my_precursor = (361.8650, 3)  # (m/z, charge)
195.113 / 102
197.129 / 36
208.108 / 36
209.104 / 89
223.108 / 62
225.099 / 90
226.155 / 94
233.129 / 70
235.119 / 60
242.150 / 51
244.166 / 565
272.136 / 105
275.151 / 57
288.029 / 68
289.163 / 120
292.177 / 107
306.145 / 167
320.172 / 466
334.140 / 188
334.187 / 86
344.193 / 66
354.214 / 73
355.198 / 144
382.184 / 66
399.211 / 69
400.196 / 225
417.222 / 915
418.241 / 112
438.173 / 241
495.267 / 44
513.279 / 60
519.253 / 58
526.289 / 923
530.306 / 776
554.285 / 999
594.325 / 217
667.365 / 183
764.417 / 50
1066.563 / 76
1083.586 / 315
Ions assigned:
289.16  y2+
530.31  y4+
764.42  y6+
320.17  b2+
417.22  b3+
554.29  b4+
667.37  b5+
334.19  b5++
272.14  y2-NH3+
513.28  y4-NH3+
399.21  b3-H2O+
400.20  b3-NH3+
292.18  a2+
526.29  a4+
1083.59  parent+
235.12  PH internal
242.15  LQ internal
Interpretation: RYPHLQNR (99%)
Mods: none
Molecular formula: C47H74N18O12
Theoretical neutral mass: 1082.5734 Da
Share of listed intensity explained: 67%
Backbone bonds with an ion: 5 of 7
Neutral mass: 1082.573 Da
Residues whose order the peaks leave open: R1-Y2, N7-R8

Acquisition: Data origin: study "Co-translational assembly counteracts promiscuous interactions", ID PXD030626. The sample analysed here came from Saccharomyces cerevisiae. The peptides come from proteins digested with trypsin. Acquisition instrument: Orbitrap Fusion Lumos. The software merged each recognised isotope cluster into one peak at charge 1.